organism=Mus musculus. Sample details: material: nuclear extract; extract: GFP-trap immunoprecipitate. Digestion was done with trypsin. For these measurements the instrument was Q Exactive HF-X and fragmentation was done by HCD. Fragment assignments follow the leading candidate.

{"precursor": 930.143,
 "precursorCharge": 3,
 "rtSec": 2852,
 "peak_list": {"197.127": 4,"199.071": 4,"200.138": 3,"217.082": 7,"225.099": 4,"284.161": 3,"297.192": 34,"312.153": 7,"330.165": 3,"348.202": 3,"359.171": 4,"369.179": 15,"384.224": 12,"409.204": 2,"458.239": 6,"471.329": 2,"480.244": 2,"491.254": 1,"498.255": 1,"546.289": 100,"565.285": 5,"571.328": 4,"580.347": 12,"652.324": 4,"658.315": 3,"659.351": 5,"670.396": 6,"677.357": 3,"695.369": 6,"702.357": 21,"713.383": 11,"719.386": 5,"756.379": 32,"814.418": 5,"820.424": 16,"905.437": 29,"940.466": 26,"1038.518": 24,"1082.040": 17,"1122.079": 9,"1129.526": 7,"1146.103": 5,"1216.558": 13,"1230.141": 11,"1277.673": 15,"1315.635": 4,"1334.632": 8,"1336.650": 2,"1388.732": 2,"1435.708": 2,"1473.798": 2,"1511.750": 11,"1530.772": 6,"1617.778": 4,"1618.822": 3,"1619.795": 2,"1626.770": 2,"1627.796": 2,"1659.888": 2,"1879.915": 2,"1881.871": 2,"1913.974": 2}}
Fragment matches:
546.289: y4
297.192: internal PAK
756.379: y13^2
905.437: y7
940.466: y17^2
1038.518: y19^2
1082.040: y20^2
820.424: y23^3
369.179: internal PGVD
1277.673: b13
1216.558: y10
384.224: internal PAKS
580.347: internal PAKSPV
713.383: b7
1511.750: y13
1230.141: y23^2
1122.079: b22^2
217.082: b2
312.153: b3-H2O
1129.526: y9
695.369: b7-H2O
1315.635: y11
199.071: b2-H2O
225.099: internal SH
197.127: internal PV
658.315: y11^2
284.161: internal SPV
330.165: b3
200.138: internal AK
480.244: b5-H2O
1879.915: y17
409.204: b4-H2O
1626.770: y14
1473.798: b15
1659.888: b17
498.255: b5
Ranked matches: {"ESIPAKSPVPGVDPVVSHSPFDPHHR": "secure, 99%"}
Mods: none | From protein: Nuclear receptor corepressor 1 (Ncor1, Q5RIM6) | Species: Mus musculus | Observed mass: 2787.407 Da